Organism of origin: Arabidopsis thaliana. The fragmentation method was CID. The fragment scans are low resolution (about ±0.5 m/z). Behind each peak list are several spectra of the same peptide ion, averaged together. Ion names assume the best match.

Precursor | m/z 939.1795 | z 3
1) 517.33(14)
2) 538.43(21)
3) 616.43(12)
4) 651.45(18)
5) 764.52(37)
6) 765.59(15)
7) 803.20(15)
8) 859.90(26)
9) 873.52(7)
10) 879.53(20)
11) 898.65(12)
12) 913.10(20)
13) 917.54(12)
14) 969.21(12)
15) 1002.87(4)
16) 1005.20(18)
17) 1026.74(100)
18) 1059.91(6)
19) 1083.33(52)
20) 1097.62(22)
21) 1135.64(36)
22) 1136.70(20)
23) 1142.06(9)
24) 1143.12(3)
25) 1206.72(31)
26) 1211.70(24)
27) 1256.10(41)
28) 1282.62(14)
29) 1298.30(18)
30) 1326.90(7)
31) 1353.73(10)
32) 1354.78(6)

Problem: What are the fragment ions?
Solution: y2 +SK[iTRAQ8plex] at 538.43, y3 +L at 651.45, y4 +L at 764.52, y5 +D at 879.53, y7 +AF at 1097.62, y8 +N at 1211.70, y13++ at 898.65, y18++ at 1206.72, b2 +[iTRAQ8plex]-VL at 517.33, b3 +V at 616.43, b7 at 1135.64, b8 +F at 1282.62, b9 +A at 1353.73, b11++ +NH at 803.20, b12++ +N at 859.90, b14++ +AF at 969.21, b16++ +DL at 1083.33, b5-H2O at 873.52, b15++ or y6 at 1026.74, y4 13C at 765.59, b7 13C at 1136.70, b9 13C at 1354.78

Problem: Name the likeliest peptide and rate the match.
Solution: [iTRAQ8plex]-VLVQFEDFANHNAFDLLSK[iTRAQ8plex]
Estimated probability: 0.99

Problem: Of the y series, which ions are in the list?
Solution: y2, y3, y4, y5, y7, y8, y13 and y18.